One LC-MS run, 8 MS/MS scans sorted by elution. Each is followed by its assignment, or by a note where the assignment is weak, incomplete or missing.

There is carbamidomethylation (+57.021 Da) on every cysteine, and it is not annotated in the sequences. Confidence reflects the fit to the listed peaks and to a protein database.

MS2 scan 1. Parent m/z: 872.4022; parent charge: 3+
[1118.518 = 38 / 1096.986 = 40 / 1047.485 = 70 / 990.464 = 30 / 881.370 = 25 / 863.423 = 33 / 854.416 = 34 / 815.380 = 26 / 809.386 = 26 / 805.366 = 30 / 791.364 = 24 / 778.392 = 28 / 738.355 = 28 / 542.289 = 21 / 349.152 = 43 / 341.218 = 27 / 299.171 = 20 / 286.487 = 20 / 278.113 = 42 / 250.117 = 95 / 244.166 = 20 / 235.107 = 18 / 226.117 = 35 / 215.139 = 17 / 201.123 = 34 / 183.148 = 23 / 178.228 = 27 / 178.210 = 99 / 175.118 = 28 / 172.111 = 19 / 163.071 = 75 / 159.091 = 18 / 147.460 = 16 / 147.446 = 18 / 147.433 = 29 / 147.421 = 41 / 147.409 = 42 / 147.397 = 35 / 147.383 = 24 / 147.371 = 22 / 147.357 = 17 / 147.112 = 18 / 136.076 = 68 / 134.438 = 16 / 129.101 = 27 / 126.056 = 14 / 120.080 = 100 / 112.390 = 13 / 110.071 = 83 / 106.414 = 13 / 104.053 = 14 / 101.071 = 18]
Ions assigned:
163.071: y2 +SG
791.364: y8
990.464: y10 +AQ
1047.485: y11 +G
1118.518: y12 +A
278.113: b2 +NY
349.152: b3 +A
881.370: b7
1096.986: b21²⁺
250.117: a2
201.123: internal SI
215.139: internal TL
235.107: internal YA
101.071: imm Q
104.053: imm M
110.071: imm H
120.080: imm F
136.076: imm Y
Likeliest peptide: NYAFTM(ox)HYPAATLAGAQSHGSIFSG
Confidence: 0.90
Elemental formula: C117H167N31O36S | Monoisotopic mass: 2614.1911 Da | Bonds covered: 9 of 24 | Order taken from the database: N1-Y2, F4-H7, Y8-L13, A16-Q17, S18-S21, I22-F23, S24-G25

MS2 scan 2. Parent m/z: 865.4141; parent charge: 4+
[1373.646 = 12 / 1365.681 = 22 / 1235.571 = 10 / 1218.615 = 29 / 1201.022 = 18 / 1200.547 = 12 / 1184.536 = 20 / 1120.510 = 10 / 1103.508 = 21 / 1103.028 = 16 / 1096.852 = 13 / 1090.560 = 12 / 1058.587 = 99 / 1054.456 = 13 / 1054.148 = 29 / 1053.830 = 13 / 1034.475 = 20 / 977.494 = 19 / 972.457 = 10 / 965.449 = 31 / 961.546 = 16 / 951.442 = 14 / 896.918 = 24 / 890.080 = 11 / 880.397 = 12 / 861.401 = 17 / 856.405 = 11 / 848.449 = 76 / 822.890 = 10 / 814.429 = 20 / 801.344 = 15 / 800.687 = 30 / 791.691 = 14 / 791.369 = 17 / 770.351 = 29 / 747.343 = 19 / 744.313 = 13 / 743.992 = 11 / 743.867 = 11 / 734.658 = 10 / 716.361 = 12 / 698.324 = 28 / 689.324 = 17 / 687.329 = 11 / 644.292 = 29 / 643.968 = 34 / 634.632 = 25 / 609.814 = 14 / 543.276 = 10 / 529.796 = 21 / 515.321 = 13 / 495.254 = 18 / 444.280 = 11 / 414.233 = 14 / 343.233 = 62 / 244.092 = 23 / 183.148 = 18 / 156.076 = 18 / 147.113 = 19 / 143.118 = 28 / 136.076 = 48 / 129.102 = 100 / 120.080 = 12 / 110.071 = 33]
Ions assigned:
147.113: y1 +K
343.233: y3 +PV
444.280: y4 +T
515.321: y5 +A
848.449: y8 +GFE
1058.587: y10 +PI
529.796: y10²⁺
1218.615: y11 +C
609.814: y11²⁺
1365.681: y12 +F
1034.475: y17²⁺
1184.536: y19²⁺ +YH
972.457: y24³⁺
414.233: b4
543.276: b5 +E
814.429: b8 +SLA
977.494: b9 +Y
896.918: b15²⁺
965.449: b16²⁺ +H
643.968: b16³⁺
698.324: b17³⁺ +Y
1120.510: b18²⁺ +F
747.343: b18³⁺
800.687: b19³⁺ +C
129.102: y1-H2O
143.118: a2
110.071: imm H
120.080: imm F
136.076: imm Y
644.292: b16³⁺ M+1
Likeliest peptide: GLKDESLAYIYHCQNHYFCPIGFEATPVK picked at isotope +1
Confidence: 0.90
Elemental formula: C158H229N39O45S2 | Monoisotopic mass: 3456.6271 Da | Bonds covered: 16 of 28 | Order taken from the database: G1-D4, S6-A8, Y11-H12, C13-N15, P20-I21, G22-E24, P27-V28

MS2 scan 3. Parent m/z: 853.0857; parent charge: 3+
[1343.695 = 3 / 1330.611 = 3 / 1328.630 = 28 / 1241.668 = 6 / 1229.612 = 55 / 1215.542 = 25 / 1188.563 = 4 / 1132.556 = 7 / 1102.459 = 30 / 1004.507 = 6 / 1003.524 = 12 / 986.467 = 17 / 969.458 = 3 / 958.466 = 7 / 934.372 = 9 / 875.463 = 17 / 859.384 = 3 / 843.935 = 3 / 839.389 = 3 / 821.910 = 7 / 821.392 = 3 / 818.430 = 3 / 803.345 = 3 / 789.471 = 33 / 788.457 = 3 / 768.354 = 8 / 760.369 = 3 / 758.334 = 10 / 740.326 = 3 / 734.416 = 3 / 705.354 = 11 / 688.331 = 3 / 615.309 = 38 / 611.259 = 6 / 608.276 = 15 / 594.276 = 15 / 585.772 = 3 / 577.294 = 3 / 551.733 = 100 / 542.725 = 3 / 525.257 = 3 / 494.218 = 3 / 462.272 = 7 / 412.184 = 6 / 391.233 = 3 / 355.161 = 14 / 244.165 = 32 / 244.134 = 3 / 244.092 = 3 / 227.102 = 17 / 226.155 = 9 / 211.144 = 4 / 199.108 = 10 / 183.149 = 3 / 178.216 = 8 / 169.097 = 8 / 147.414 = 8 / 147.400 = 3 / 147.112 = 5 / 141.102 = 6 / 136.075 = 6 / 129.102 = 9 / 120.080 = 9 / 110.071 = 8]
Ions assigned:
147.112: y1 +K
244.165: y2 +P
391.233: y3 +F
462.272: y4 +A
577.294: y5 +D
705.354: y6 +Q
818.430: y7 +I
875.463: y8 +G
1003.524: y9 +Q
1132.556: y10 +E
1229.612: y11 +P
615.309: y11²⁺
169.097: b2 +PA
611.259: b6
758.334: b7 +F
859.384: b8 +T
494.218: b9²⁺ +Q
1102.459: b10 +D
551.733: b10²⁺
1215.542: b11 +L
608.276: b11²⁺
1328.630: b12 +L
129.102: y1-H2O
226.155: y2-H2O
688.331: y6-NH3
740.326: b7-H2O
542.725: b10-H2O²⁺
141.102: a2
183.149: internal LP-CO
199.108: internal PE-CO
211.144: internal LP
227.102: internal PE
244.092: internal QD
355.161: internal PEQ
412.184: internal PEQG
525.257: internal PEQGI
110.071: imm H
120.080: imm F
Likeliest peptide: PAMSSHFTQDLLPEQGIQDAFPK
Confidence: 0.99
Elemental formula: C114H173N29O36S | Monoisotopic mass: 2556.2319 Da | Bonds covered: 18 of 22 | Order taken from the database: P1-A2, M3-H6

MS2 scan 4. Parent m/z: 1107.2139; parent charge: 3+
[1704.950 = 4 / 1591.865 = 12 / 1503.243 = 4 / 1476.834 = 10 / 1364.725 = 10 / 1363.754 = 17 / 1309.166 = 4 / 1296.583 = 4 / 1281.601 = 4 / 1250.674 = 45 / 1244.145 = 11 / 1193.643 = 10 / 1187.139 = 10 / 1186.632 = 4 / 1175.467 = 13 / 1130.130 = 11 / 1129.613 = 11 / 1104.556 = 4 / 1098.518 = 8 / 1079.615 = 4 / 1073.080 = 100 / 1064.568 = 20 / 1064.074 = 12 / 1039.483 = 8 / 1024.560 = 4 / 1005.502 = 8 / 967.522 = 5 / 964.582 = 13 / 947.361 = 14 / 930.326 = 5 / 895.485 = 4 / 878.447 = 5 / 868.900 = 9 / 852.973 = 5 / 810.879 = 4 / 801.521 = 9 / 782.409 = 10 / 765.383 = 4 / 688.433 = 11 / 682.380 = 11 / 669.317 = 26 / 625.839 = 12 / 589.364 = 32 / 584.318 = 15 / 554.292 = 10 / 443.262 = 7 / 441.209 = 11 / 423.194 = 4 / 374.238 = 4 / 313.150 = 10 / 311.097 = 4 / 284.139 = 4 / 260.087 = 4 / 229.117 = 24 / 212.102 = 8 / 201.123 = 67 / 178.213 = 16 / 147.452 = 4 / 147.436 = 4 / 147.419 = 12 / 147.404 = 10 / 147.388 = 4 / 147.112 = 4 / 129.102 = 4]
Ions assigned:
147.112: y1 +K
374.238: y3 +QV
589.364: y5 +SK
688.433: y6 +V
801.521: y7 +L
964.582: y8 +Y
1079.615: y9 +D
1193.643: y10 +N
1250.674: y11 +G
625.839: y11²⁺
1363.754: y12 +L
682.380: y12²⁺
1476.834: y13 +L
1591.865: y14 +D
1704.950: y15 +L
852.973: y15²⁺
967.522: y17²⁺ +TQ
1024.560: y18²⁺ +N
1073.080: y19²⁺ +P
1129.613: y20²⁺ +L
1186.632: y21²⁺ +N
1244.145: y22²⁺ +D
229.117: b2 +DL
1175.467: b11
129.102: y1-H2O
1064.074: y19-H2O²⁺
1064.568: y19-NH3²⁺
930.326: b9-H2O
201.123: a2
212.102: internal PN
260.087: internal SN(deam)G
313.150: internal PNT
441.209: internal PNTQ
443.262: internal VSKQ
554.292: internal PNTQL
669.317: internal PNTQLD
1130.130: y20²⁺ M+1
1187.139: y21²⁺ M+1
Likeliest peptide: DLSN(deam)GSEEDNLPNTQLDLLGNDYLVSKQVK
Confidence: 0.75
Other candidates: DLSNGSEEDN(deam)LPNTQLDLLGNDYLVSKQVK, probability 0.20

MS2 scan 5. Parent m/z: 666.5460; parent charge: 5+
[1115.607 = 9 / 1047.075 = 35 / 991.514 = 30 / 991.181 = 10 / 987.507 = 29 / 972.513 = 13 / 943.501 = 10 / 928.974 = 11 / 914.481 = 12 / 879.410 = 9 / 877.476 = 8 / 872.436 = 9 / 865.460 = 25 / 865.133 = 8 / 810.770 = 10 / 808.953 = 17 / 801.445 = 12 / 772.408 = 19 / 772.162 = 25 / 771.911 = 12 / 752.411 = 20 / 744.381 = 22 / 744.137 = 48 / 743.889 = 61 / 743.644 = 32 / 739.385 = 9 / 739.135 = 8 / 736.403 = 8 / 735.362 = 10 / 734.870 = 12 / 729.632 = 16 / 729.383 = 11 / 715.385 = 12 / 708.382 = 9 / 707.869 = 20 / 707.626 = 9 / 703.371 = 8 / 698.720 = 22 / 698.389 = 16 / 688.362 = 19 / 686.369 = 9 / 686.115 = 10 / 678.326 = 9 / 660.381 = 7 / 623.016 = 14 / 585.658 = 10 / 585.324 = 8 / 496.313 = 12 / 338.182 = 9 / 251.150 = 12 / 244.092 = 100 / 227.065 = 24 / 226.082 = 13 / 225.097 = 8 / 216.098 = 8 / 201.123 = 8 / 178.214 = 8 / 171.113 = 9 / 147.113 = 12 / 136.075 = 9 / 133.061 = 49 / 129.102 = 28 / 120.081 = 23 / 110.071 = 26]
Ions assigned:
147.113: y1 +K
688.362: y6
801.445: y7 +I
987.507: y9 +GE
1115.607: y10 +K
752.411: y13²⁺ +FQI
808.953: y14²⁺ +I
877.476: y15²⁺ +H
585.324: y15³⁺
623.016: y16³⁺ +L
1047.075: y18²⁺ +PE
698.389: y18³⁺
810.770: y21³⁺ +SHL
865.133: y22³⁺ +Y
991.181: y26³⁺
244.092: b2 +DQ
129.102: y1-H2O
743.889: y13-NH3²⁺
226.082: b2-H2O
227.065: b2-NH3
216.098: a2
171.113: internal LG
225.097: internal SH
251.150: internal HL
338.182: internal SHL
110.071: imm H
120.081: imm F
136.075: imm Y
585.658: y15³⁺ M+1
698.720: y18³⁺ M+1
744.381: y13-NH3²⁺ M+1
865.460: y22³⁺ M+1
991.514: y26³⁺ M+1
Likeliest peptide: DQLGSSFYSHLPELHIFQIKGEIGNQLEK picked at isotope +1
Confidence: 0.90
Elemental formula: C151H231N39O46 | Monoisotopic mass: 3326.6935 Da | Bonds covered: 14 of 28 | Order taken from the database: D1-Q2, G4-F7, S9-L11, P12-E13, F17-I19, G21-E22, G24-E28

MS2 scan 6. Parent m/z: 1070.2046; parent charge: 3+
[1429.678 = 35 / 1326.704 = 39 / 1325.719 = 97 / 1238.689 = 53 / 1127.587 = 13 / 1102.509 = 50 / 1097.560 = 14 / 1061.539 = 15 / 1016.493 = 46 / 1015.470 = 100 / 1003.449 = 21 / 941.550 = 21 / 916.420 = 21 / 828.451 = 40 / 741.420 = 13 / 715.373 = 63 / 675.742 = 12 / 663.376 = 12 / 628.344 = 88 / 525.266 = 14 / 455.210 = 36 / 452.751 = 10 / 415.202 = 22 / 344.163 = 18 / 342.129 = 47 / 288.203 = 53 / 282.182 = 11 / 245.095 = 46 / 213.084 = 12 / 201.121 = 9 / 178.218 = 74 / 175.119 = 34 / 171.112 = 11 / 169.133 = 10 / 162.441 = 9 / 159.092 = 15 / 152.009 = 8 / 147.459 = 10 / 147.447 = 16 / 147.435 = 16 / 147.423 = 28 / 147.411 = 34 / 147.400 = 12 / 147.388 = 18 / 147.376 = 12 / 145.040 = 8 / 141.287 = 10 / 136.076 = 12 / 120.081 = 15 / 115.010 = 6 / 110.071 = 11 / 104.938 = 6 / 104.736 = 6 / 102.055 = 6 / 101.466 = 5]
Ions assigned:
175.119: y1 +R
288.203: y2 +L
628.344: y5 +PQD
715.373: y6 +S
828.451: y7 +L
941.550: y8 +I
1325.719: y11 +PTW
663.376: y11²⁺
1097.560: y19²⁺
916.420: b8
1015.470: b9 +V
1429.678: b13
171.112: internal VA
201.121: internal LS
213.084: internal PD
245.095: internal PM(ox)
342.129: internal PDE
344.163: internal VPM(ox)
415.202: internal PM(ox)VA
455.210: internal PDEL
102.055: imm E
110.071: imm H
136.076: imm Y
159.092: imm W
1326.704: y11 M+1
Likeliest peptide: SYDAQTHLVPM(ox)VAPDELPTWILSPQDLR
Confidence: 0.90
Elemental formula: C144H222N36O45S | Monoisotopic mass: 3207.5911 Da | Bonds covered: 10 of 27 | Order taken from the database: S1-L8, P10-A13, P14-L17, P18-W20, P24-D26

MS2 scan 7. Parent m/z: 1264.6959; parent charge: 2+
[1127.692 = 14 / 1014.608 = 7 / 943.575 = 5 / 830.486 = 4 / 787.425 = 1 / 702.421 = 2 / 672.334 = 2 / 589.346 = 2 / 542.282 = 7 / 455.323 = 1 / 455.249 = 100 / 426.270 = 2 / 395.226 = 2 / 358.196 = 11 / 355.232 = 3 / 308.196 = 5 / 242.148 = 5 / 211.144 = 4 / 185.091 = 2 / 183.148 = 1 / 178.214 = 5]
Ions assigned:
358.196: y3 +PLE
455.249: y4 +P
542.282: y5 +S
242.148: b2 +IQ
355.232: b3 +L
426.270: b4 +A
830.486: b8
943.575: b9 +L
1014.608: b10 +A
1127.692: b11 +L
183.148: internal LP-CO
185.091: internal SP
211.144: internal LP
308.196: internal PPL
395.226: internal SPPL
589.346: internal PAVHLA
672.334: internal PTCSLL
Likeliest peptide: IQLAPAVHLALPTCSLLTSSPPLE
Confidence: 0.90
Elemental formula: C114H190N28O34S | Monoisotopic mass: 2527.3720 Da | Bonds covered: 10 of 23 | Order taken from the database: I1-Q2, P5-H8, P12-S19, P22-E24

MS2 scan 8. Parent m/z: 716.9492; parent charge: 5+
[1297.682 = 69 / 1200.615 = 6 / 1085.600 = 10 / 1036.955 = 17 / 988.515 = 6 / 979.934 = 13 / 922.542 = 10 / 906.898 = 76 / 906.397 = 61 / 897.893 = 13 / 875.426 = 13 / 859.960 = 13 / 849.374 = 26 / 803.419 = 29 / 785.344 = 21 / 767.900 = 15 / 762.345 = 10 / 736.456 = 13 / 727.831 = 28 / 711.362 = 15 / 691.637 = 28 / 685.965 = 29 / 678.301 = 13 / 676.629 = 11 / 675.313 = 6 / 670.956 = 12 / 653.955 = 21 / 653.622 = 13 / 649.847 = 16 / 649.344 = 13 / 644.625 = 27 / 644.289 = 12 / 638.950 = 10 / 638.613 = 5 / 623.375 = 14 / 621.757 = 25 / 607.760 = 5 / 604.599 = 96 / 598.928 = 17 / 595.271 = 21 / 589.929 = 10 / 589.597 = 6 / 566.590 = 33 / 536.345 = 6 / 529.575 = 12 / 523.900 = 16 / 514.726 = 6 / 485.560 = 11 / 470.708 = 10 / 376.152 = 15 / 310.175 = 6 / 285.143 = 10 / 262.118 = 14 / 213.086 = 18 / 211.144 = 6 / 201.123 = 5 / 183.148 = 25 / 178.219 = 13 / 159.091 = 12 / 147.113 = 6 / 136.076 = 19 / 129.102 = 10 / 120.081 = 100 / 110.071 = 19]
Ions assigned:
147.113: y1 +K
310.175: y2 +Y
536.345: y4 +LL
623.375: y5 +S
736.456: y6 +L
922.542: y7 +W
1085.600: y8 +Y
1297.682: y10 +PD
649.344: y10²⁺
621.757: b10²⁺
678.301: b11²⁺ +L
727.831: b12²⁺ +V
485.560: b12³⁺
785.344: b13²⁺ +D
523.900: b13³⁺
849.374: b14²⁺ +Q
566.590: b14³⁺
906.397: b15²⁺ +N
604.599: b15³⁺
979.934: b16²⁺ +F
653.622: b16³⁺
1036.955: b17²⁺ +N
691.637: b17³⁺
129.102: y1-H2O
183.148: internal PL-CO
201.123: internal LS
211.144: internal PL
213.086: internal PD
262.118: internal NF
376.152: internal PDY
675.313: internal PDYWL
762.345: internal PDYWLS
110.071: imm H
120.081: imm F
136.076: imm Y
159.091: imm W
649.847: y10²⁺ M+1
653.955: b16³⁺ M+1
906.898: b15²⁺ M+1
Likeliest peptide: HSFFDHGYNHLVDQNFNPLPDYWLSLLYK picked at isotope +1
Confidence: 0.98
Elemental formula: C171H231N41O45 | Monoisotopic mass: 3578.7048 Da | Bonds covered: 16 of 28 | Order taken from the database: H1-H10, P18-L19, P20-D21

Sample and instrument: Sample conditions: run type: standard; material: synthetic tryptic peptide pool. How were the spectra acquired? On Orbitrap Fusion ETD, using HCD. Sample: chemically synthesised peptides.